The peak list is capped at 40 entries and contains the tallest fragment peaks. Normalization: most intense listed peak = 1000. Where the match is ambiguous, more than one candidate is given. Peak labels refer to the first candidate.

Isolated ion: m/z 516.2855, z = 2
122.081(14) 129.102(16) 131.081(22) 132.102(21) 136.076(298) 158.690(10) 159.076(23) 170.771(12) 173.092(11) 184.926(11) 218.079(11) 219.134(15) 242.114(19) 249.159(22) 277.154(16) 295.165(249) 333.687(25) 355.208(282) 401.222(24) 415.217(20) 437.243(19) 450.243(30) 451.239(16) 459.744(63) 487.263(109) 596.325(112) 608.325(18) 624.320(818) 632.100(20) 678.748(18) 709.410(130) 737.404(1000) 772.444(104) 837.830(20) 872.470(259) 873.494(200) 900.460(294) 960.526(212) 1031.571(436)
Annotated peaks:
- 132.102: y1 +L
- 295.165: y2 +Y
- 772.444: y6
- 873.494: y7 +T
- 960.526: y8 +S
- 159.076: b2 +AS
- 487.263: b5 +TAR
- 624.320: b6 +H
- 737.404: b7 +L
- 900.460: b8 +Y
- 277.154: y2-18
- 242.114: b3-18
- 131.081: a2
- 596.325: a6
- 709.410: a7
- 872.470: a8
- 173.092: int(TA)
- 136.076: Y immonium
Proposed peptide: ASTARHLYL (0.99)
Modifications: none; Calculated mass: 1030.5560 Da; Intensity explained: 78%; Backbone bonds with an ion: 7 of 8; Species: Homo sapiens; Observed mass: 1030.556 Da; Order not shown by the fragments: A4-R5

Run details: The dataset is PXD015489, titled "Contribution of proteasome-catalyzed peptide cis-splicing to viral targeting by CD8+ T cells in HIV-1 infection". Sample organism: Homo sapiens. Sample details: strain: CD4.221 HLA-C*03:03 transfectant; material: B cell line cells; treatment: HIV-1 NL4-3 infection; extract: HLA class I-bound peptides (W6/32 immunoprecipitation). These are peptides measured without any protease digest. Source instrument: Orbitrap Fusion Lumos.